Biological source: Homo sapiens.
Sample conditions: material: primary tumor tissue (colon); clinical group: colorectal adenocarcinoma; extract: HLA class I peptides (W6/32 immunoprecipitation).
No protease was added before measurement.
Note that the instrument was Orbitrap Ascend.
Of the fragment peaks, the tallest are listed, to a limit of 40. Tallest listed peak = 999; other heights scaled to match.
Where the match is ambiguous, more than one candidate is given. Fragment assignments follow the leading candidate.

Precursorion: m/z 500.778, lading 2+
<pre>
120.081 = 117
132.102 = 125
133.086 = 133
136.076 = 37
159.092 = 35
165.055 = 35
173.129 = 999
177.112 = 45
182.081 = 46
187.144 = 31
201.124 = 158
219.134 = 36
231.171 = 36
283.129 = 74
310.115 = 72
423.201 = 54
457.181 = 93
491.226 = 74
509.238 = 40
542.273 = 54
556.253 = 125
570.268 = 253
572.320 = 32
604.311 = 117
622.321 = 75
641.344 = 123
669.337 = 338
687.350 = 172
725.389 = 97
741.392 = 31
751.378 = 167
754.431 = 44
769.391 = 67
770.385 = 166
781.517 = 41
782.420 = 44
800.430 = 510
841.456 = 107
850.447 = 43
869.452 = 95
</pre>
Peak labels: y1 (132.102) | y2 (231.171) | y5 (572.320) | y6 (687.350) | y7 (800.430) | b2 (201.124) | b7 (770.385) | b8 (869.452) | y6-18 (669.337) | y7-18 (782.420) | a2 (173.129) | a8 (841.456) | internal-DGH (310.115) | internal-LDGH (423.201) | internal-DGHF (457.181) | F immonium (120.081)
Suggested sequence: SLLDGHFVL (0.99)
PTMs: none
Theoretical neutral mass: 999.5389 Da
Share of listed intensity explained: 63%
Cleavages seen: 5 of 8